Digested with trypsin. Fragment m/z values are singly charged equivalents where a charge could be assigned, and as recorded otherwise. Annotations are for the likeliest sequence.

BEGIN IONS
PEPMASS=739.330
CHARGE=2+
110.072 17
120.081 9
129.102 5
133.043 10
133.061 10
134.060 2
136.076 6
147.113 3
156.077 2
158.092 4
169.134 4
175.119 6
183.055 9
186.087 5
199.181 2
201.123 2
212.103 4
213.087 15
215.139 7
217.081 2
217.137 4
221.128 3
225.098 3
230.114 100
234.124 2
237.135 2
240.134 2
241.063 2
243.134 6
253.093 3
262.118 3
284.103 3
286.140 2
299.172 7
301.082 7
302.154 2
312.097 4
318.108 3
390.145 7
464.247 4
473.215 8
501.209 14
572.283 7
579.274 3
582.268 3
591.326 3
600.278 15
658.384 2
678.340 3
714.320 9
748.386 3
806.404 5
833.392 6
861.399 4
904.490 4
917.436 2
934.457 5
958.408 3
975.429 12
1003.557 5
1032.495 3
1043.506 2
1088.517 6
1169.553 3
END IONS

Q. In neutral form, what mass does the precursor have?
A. Subtract 1.00728 from the m/z and multiply the result by 2: 1476.645 Da.

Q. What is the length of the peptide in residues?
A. Residues: 12.

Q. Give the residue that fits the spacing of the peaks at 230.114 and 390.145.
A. It works out to 160.031, which fits cysteine (C) with carbamidomethylation (residue mass 160.031).

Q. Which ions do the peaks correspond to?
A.
y1 +N	133.061
y2 +P	230.114
y3 +C(cam)	390.145
b4	501.209
b5 +V	600.278
b6 +N	714.320
b8 +FN	975.429
b9 +L	1088.517
y2-18	212.103
y2-17	213.087
b5-18	582.268
b8-17	958.408
a2	221.128
a4	473.215
a5	572.283
internal DH-28	225.098
internal NF-28	234.124
internal HV	237.135
internal DH	253.093
internal NF	262.118
Imm-H	110.072
Imm-F	120.081
Imm-C(cam)	133.043

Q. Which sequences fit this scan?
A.
#1 TFDHVNFNLC(cam)PN (firm, 99%)

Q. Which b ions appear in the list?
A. b4, b5, b6, b8 and b9.

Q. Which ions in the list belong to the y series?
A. y1, y2 and y3.

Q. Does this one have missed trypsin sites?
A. Zero.